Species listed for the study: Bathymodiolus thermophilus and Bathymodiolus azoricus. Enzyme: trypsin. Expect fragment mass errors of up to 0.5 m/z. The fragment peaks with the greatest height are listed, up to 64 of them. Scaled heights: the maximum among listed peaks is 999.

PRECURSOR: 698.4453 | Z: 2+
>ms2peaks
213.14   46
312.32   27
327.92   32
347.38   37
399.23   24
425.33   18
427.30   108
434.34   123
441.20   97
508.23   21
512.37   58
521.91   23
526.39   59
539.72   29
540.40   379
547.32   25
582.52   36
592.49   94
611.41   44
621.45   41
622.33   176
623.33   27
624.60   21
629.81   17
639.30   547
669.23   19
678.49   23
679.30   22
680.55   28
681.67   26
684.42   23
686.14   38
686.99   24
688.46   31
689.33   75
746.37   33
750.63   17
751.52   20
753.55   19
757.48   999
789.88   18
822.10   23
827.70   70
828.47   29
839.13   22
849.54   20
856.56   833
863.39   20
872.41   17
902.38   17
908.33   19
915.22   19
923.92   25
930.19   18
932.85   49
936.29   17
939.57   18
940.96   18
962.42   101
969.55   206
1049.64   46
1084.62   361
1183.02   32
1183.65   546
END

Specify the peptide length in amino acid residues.
13 residues.

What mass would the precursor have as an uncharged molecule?
Taking the proton mass 1.00728 off the m/z and then multiplying by 2 gives 1394.876 Da.

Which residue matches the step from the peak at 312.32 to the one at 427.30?
The two peaks differ by 114.98; this matches aspartate (D), residue mass 115.03.

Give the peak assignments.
{"347.38": "y3", "434.34": "y4", "547.32": "y5", "757.48": "y7", "856.56": "y8", "969.55": "y9", "1084.62": "y10", "1183.65": "y11", "592.49": "y11++", "213.14": "b2", "312.32": "b3", "427.30": "b4", "540.40": "b5", "639.30": "b6", "849.54": "b8", "962.42": "b9", "1049.64": "b10", "621.45": "b6-H2O", "622.33": "b6-NH3", "399.23": "a4", "512.37": "a5", "611.41": "a6", "623.33": "b6-NH3 M+1"}

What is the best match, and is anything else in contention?
IVVDIVPIISSIK
Reliability: 0.99

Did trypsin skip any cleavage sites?
Zero missed sites.

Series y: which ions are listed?
y3, y4, y5, y7, y8, y9, y10 and y11.

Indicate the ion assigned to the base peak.
m/z 757.48 is assigned as y7, that is, the last 7 residues (PIISSIK), charge 1+.